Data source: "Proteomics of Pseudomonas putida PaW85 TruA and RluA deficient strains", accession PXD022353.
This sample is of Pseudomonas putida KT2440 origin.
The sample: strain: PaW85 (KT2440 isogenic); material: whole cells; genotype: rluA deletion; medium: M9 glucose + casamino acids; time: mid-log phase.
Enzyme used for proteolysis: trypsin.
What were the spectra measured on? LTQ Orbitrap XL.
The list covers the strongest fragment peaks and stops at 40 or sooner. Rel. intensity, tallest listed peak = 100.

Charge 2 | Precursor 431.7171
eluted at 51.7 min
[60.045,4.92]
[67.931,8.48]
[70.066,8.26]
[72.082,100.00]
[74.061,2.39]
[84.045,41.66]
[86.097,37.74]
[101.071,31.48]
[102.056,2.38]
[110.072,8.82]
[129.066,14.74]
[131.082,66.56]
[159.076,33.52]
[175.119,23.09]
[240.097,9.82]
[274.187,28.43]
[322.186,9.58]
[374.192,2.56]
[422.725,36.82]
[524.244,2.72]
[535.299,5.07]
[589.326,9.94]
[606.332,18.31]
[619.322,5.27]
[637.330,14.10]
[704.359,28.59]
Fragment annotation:
ion	m/z
y1 +R	175.119
y2 +V	274.187
y5 +SLD	589.326
y6 +D	704.359
b2 +SA	159.076
a1	60.045
a2	131.082
imm V	72.082
imm L/I	86.097
Match: SADSLDVR, 0.95
Modified residues: none
Molecular formula: C34H59N11O15
Calculated mass: 861.4192 Da
Precursor error: +0.5 ppm
Share of listed intensity explained: 60%
Backbone bonds with an ion: 4 of 7
Protein match: Cytochrome c-type biogenesis protein CcmE (ccmE, Q88EX9)
Protein's organism: Pseudomonas putida
Measured neutral mass: 861.420 Da
Order not shown by the fragments: S1-A2, S4-D6